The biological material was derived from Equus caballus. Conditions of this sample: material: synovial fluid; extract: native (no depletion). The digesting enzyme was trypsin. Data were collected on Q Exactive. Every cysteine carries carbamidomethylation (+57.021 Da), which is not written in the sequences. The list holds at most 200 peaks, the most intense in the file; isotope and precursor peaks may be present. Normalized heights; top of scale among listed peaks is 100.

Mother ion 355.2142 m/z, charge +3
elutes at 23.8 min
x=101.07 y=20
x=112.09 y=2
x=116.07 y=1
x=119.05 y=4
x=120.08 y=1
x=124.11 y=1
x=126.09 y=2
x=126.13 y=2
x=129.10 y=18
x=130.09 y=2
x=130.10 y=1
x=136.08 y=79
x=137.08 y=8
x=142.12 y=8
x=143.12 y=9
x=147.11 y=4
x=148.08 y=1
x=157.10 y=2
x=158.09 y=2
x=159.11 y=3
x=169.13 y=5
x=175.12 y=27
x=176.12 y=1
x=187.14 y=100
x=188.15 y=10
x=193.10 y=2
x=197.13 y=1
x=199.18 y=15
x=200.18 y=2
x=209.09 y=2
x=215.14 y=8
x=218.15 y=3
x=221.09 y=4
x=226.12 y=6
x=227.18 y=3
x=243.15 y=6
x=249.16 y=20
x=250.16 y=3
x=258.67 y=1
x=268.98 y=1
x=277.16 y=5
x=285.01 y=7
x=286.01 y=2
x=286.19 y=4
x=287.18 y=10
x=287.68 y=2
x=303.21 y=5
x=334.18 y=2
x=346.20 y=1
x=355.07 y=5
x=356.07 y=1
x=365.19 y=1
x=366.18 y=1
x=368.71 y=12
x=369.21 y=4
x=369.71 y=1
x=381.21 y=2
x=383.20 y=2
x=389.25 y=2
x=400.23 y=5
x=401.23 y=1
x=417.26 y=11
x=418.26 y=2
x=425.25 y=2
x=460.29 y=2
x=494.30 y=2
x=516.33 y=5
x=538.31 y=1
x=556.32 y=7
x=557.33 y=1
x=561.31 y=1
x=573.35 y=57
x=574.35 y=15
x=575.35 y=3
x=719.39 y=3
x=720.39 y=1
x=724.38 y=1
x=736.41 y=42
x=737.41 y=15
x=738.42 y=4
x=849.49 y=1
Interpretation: TLIYGVNKR
Conf.: 99%
Modifications: none
Molecular formula: C48H82N14O13
Monoisotopic mass: 1062.6186 Da
Explained intensity: 83%
From protein: Immmunoglobulin lambda light chain variable region (IGL, A0A0A1E543)
Position in protein: 66-74
Protein's organism: Equus caballus
Precursor neutral mass: 1062.621 Da
Fragment matches: R-NH3 immonium at 112.09; int. GV-CO at 129.10; Y immonium at 136.08; Y immonium isotope at 137.08; int. GV at 157.10; y1-NH3 at 158.09; y1 at 175.12; y1 isotope at 176.12; a2 at 187.14; a2 isotope at 188.15; int. YG-CO at 193.10; b2-H2O at 197.13; int. LI-CO at 199.18; int. LI-CO isotope at 200.18; b2 at 215.14; int. YG at 221.09; int. LI at 227.18; int. NK at 243.15; int. IY-CO at 249.16; int. IY-CO isotope at 250.16; y4++ at 258.67; int. IY at 277.16; y2-NH3 at 286.19; y5++ at 287.18; y5++ isotope at 287.68; y2 at 303.21; int. IYG at 334.18; y6++ at 368.71; y6++ isotope at 369.21; y6++ 2nd isotope at 369.71; y3-NH3 at 400.23; y3-NH3 isotope at 401.23; y3 at 417.26; y3 isotope at 418.26; y7++ at 425.25; y4 at 516.33; y5-NH3 at 556.32; y5-NH3 isotope at 557.33; y5 at 573.35; y5 isotope at 574.35; y5 2nd isotope at 575.35; y6-NH3 at 719.39; y6-NH3 isotope at 720.39; y6 at 736.41; y6 isotope at 737.41; y6 2nd isotope at 738.42; y7 at 849.49